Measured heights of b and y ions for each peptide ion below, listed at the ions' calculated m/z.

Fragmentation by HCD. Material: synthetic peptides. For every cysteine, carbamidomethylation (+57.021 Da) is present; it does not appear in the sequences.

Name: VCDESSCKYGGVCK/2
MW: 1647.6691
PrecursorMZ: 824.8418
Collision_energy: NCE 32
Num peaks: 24
147.113 17 y1
260.106 69 b2
307.143 100 y2
375.133 43 b3
406.210 7 y7++
406.212 7 y3
463.233 13 y4
504.176 16 b4
520.255 59 y5
573.258 9 y10++
637.779 21 y11++
683.318 53 y6
695.292 25 y12++
775.308 94 y13++
811.413 23 y7
966.366 5 b8
971.444 26 y8
1058.476 44 y9
1129.429 11 b9
1145.508 71 y10
1243.472 19 b11
1274.550 30 y11
1342.540 11 b12
1389.577 72 y12

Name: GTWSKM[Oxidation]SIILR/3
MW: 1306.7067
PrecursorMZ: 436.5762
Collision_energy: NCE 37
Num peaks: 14
159.076 22 b2
175.119 71 y1
288.203 36 y2
345.156 3 b3
401.287 100 y3
432.188 3 b4
438.770 7 y7++
482.286 7 y8++
514.371 20 y4
601.403 58 y5
748.439 19 y6
794.350 1 b7
876.534 2 y7
963.566 3 y8

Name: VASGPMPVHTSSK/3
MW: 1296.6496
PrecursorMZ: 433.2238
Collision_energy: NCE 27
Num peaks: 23
147.113 4 y1
171.113 34 b2
234.145 4 y2
258.145 2 b3
280.145 2 y5++
315.166 1 b4
321.177 4 y3
378.206 17 y7++
412.219 1 b5
422.225 9 y4
443.726 5 y8++
492.253 24 y9++
520.763 23 y10++
543.260 1 b6
559.283 13 y5
564.279 30 y11++
599.798 12 y12++
658.352 5 y6
739.381 1 b8
755.405 100 y7
886.445 12 y8
983.498 5 y9
1040.519 2 y10

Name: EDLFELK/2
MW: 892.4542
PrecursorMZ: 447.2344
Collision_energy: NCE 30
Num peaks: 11
147.113 40 y1
245.077 12 b2
260.197 68 y2
268.658 2 y4++
325.200 7 y5++
358.161 3 b3
389.239 41 y3
505.229 4 b4
536.308 100 y4
649.392 29 y5
764.419 11 y6